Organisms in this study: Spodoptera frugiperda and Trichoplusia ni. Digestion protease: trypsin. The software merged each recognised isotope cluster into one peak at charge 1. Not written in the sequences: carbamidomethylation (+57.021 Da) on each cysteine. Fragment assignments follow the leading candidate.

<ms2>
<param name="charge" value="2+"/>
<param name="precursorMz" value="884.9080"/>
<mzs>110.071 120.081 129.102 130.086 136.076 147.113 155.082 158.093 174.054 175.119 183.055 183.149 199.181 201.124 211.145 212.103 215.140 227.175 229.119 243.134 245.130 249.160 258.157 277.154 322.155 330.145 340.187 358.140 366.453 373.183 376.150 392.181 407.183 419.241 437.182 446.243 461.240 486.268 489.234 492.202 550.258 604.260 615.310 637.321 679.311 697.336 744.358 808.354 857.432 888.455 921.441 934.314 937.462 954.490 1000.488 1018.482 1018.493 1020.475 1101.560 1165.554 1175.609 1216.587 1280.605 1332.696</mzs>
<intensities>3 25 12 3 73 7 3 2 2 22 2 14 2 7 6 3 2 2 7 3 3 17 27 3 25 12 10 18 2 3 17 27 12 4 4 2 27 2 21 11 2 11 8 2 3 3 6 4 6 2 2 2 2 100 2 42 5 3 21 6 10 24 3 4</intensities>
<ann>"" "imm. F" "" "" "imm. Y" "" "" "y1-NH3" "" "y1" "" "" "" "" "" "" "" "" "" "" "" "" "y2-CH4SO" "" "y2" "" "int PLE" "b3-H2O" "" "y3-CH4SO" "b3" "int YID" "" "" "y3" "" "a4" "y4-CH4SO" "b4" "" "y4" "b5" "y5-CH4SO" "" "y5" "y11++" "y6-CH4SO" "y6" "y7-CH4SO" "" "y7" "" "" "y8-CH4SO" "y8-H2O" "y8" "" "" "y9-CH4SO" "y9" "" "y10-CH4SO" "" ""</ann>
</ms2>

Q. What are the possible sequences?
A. (-17.03)-QTYIDFPLEELDM(+15.99)R
Probability correct: 99%
Other contenders: none found

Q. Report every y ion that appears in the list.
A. y1, y2, y3, y4, y5, y6, y7, y8, y9 and y11.

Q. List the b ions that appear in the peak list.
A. b3, b4 and b5.